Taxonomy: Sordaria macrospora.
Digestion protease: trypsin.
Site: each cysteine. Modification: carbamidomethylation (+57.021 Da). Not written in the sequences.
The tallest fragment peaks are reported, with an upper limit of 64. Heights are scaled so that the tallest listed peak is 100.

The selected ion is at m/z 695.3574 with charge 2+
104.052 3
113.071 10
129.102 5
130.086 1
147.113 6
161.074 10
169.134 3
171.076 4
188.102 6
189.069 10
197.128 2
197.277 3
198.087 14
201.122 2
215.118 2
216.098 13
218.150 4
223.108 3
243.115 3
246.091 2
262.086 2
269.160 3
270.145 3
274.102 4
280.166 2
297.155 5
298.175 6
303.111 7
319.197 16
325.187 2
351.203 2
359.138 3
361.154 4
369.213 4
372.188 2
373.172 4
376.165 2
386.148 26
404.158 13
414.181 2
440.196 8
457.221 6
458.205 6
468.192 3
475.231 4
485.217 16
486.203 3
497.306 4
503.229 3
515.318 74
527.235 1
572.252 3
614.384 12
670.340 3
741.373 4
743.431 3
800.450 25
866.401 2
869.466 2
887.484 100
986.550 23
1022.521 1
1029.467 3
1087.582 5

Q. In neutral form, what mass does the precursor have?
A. M = (m/z − 1.00728) × 2 = 1388.700 Da.

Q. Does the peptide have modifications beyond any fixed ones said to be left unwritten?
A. No, none.

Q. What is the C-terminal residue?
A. Lysine [K].

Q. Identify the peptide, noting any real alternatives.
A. GMNTVSGEVPVTAK
Match confidence: very strong

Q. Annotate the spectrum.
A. 104.052: immonium M | 129.102: y1-H2O | 130.086: y1-NH3 | 147.113: y1 | 161.074: a2 | 169.134: int(VP-CO) | 188.102: int(NT-CO) | 189.069: b2 | 197.128: int(VP) | 198.087: int(NT-H2O) | 201.122: y2-NH3 | 216.098: int(NT) | 218.150: y2 | 246.091: int(MN) | 274.102: int(SGE) | 280.166: int(PVT-H2O) | 298.175: int(PVT) | 303.111: b3 | 319.197: y3 | 369.213: int(PVTA) | 373.172: int(VSGE) | 376.165: a4 | 386.148: b4-H2O | 404.158: b4 | 475.231: a5 | 485.217: b5-H2O | 486.203: b5-NH3 | 497.306: y5-H2O | 503.229: b5 | 515.318: y5 | 572.252: b6-H2O | 614.384: y6 | 743.431: y7 | 800.450: y8 | 869.466: y9-H2O | 887.484: y9 | 986.550: y10